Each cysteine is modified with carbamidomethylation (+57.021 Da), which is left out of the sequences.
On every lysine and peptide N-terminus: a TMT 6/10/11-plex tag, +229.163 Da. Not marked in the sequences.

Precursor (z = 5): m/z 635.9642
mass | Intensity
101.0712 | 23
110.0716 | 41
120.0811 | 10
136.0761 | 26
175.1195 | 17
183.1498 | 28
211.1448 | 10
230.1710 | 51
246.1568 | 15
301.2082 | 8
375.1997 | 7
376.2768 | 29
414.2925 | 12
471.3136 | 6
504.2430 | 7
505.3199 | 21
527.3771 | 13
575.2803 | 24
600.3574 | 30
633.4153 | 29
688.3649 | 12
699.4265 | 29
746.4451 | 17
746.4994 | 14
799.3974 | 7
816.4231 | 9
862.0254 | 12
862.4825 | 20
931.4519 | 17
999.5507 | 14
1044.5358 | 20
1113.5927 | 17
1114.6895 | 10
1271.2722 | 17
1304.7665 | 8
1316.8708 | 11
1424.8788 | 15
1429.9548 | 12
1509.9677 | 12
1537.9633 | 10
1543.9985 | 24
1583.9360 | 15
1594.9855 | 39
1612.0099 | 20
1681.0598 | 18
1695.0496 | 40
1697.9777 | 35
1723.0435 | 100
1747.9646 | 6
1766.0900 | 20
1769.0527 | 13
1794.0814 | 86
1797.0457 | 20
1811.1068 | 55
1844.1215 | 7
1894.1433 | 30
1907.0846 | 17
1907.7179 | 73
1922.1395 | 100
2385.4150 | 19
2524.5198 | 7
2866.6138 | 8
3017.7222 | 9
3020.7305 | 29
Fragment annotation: 175.12 = y1 +R, 246.16 = y2 +A, 375.20 = y3 +E, 504.24 = y4 +E, 575.28 = y5 +A, 688.36 = y6 +L, 816.42 = y7 +Q, 931.45 = y8 +D, 1044.54 = y9 +I, 1424.88 = b9, 1537.96 = b10 +I, 1594.99 = b11 +G, 1723.04 = b12 +Q, 862.03 = b12^2+, 1794.08 = b13 +A, 1922.14 = b14 +Q, 799.40 = y7-NH3, 1509.97 = a10, 1695.05 = a12, 1766.09 = a13, 1894.14 = a14, 101.07 = imm. Q, 230.17 = whole tag
Peptide call: NIKVGRPSNIGQAQPIIDQLAEEAR
Conf.: secure, 99%
Monoisotopic mass: 3174.7879 Da; Precursor error: -1.0 ppm; Matched intensity: 45%; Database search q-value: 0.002; Residues the ladder does not order: N1-N9, P15-I16

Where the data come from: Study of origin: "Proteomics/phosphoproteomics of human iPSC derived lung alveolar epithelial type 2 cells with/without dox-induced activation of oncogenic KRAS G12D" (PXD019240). Sample: Homo sapiens. Sample conditions: strain: iPSC line with NKX2-1 GFP and SFTPC tdTomato reporters; material: iPSC-derived alveolar epithelial type 2 cells; genotype: doxycycline-inducible KRAS G12D in AAVS1; extract: whole proteome; tmt mix: doxycycline vs vehicle. Protein cleavage by trypsin. Instrument of acquisition: Q Exactive HF-X. Fragment m/z values are singly charged equivalents where a charge could be assigned, and as recorded otherwise.